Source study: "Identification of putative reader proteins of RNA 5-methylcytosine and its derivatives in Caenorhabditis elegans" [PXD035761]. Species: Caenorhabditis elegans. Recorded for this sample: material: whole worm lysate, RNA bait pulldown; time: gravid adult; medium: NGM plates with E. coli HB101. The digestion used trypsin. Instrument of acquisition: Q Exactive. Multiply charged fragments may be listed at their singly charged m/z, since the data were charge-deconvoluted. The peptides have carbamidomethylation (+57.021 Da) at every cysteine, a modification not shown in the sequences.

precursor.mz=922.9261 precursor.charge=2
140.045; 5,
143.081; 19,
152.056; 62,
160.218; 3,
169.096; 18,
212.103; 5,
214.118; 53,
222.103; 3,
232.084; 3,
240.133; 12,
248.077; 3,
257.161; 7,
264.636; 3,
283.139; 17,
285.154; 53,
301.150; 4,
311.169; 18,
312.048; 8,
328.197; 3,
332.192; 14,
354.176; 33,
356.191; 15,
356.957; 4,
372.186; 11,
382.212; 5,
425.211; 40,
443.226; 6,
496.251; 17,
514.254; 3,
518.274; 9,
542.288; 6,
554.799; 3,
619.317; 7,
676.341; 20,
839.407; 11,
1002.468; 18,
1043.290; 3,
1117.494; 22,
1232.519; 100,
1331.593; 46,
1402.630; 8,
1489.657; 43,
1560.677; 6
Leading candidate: AAAAASAVN(+0.98)DYYGTWGQK (confidence 99%)
Modifications: deamidation on N9
Calculated mass: 1843.8377 Da
Mass error: -0.0 ppm
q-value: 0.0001
Source protein: C3H1-type domain-containing protein (CELE_Y53G8AR.9, Q9N3F7)
Location: 294-311
Taxon: Caenorhabditis elegans
Observed mass: 1843.838 Da
Residues the ladder does not order: G16-K18
Identified fragments:
140.045; 5 n/a,
143.081; 19 b2,
152.056; 62 n/a,
160.218; 3 n/a,
169.096; 18 n/a,
212.103; 5 n/a,
214.118; 53 b3,
222.103; 3 n/a,
232.084; 3 n/a,
240.133; 12 n/a,
248.077; 3 n/a,
257.161; 7 y2-18,
264.636; 3 n/a,
283.139; 17 n/a,
285.154; 53 b4,
301.150; 4 int. AAAS,
311.169; 18 n/a,
312.048; 8 n/a,
328.197; 3 a5,
332.192; 14 y3,
354.176; 33 n/a,
356.191; 15 b5,
356.957; 4 n/a,
372.186; 11 n/a,
382.212; 5 n/a,
425.211; 40 b6-18,
443.226; 6 b6,
496.251; 17 b7-18,
514.254; 3 b7,
518.274; 9 y4,
542.288; 6 n/a,
554.799; 3 n/a,
619.317; 7 y5,
676.341; 20 y6,
839.407; 11 y7,
1002.468; 18 y8,
1043.290; 3 n/a,
1117.494; 22 y9,
1232.519; 100 y10,
1331.593; 46 y11,
1402.630; 8 y12,
1489.657; 43 y13,
1560.677; 6 y14